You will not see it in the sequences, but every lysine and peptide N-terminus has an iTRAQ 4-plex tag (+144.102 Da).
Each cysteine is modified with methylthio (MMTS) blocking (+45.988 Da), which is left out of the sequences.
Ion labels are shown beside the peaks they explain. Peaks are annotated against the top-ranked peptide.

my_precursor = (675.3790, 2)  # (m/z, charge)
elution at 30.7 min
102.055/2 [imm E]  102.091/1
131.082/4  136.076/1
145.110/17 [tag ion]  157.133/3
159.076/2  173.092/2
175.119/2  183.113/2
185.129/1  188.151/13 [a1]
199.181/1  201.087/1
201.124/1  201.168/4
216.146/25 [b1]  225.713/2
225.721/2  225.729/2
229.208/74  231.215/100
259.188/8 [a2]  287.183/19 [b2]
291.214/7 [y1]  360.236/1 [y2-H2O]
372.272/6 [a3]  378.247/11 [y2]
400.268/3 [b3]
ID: AAIISAEGDSK - 55%; alternatively none of these - 45%

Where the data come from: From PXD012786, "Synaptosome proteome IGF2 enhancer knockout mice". The sample is from Mus musculus. An enhancer in the IGF2 locus found hypomethylated in neurons of people with major psychosis was deleted in mice to test its role in dopamine function. Striatal synaptosomes from wild-type and Igf2 enhancer knockout mice (two pools of three mice per genotype) were compared by iTRAQ 4-plex quantitative proteomics. The digestion used trypsin. Acquired on Q Exactive.